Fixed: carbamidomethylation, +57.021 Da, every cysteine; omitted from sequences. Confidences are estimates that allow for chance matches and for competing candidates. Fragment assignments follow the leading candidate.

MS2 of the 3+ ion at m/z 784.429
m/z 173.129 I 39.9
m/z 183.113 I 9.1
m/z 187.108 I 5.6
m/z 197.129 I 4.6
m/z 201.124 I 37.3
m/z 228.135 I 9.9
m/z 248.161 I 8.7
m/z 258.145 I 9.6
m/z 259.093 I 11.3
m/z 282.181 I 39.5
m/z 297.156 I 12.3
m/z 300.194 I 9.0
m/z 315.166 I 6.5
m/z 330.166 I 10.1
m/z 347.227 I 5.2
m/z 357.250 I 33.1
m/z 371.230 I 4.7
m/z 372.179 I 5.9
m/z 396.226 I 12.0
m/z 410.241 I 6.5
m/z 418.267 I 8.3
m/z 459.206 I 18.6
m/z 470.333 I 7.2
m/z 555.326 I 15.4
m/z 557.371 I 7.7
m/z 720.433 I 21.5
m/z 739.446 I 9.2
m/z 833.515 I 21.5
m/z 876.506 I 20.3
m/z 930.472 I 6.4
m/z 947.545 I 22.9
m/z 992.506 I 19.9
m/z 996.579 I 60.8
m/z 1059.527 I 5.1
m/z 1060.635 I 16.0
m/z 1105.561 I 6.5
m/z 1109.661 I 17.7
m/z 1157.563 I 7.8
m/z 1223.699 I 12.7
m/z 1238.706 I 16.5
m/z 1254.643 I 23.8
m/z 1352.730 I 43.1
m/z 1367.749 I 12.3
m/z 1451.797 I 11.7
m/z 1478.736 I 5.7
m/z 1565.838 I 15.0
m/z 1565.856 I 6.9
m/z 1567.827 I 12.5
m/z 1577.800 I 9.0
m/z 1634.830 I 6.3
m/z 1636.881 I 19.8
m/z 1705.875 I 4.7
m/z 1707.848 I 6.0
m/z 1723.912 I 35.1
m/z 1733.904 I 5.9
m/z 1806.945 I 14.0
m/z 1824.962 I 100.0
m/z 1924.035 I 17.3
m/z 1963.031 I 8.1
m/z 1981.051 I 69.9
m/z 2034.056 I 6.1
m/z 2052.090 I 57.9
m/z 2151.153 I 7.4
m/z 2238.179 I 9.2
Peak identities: 248.161 -> y2 | 347.227 -> y3 | 418.267 -> y4 | 555.326 -> y5 | 739.446 -> y7 | 876.506 -> y8 | 947.545 -> y9 | 1060.635 -> y10 | 1223.699 -> y11 | 1352.730 -> y12 | 1451.797 -> y13 | 1565.838 -> y14 | 1636.881 -> y15 | 1723.912 -> y16 | 1824.962 -> y17 | 1924.035 -> y18 | 1981.051 -> y19 | 2052.090 -> y20 | 2151.153 -> y21 | 2238.179 -> y22 | 201.124 -> b2 | 300.194 -> b3 | 371.230 -> b4 | 1806.945 -> y17-H2O | 1963.031 -> y19-H2O | 183.113 -> b2-H2O | 282.181 -> b3-H2O | 410.241 -> b5-H2O | 173.129 -> a2 | 187.108 -> internal-SV | 228.135 -> internal-VAG | 258.145 -> internal-SVA | 315.166 -> internal-SVAG
Possible sequences:
1. ISVAGVTSANVEYLAHAIHAVTK | almost certain
Chemical formula: C105H171N29O32 | Matched intensity: 63% | Protein match: Aspartate aminotransferase, mitochondrial (got2a, Q7SYK7) | Species: Danio rerio | Precursor neutral mass: 2350.265 Da

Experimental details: This sample is of Danio rerio origin. Recorded for this sample: material: regenerating mandible tissue. enzyme=trypsin. Acquired on Q Exactive HF. Where isotope peaks gave a fragment's charge, it was converted to its singly charged m/z.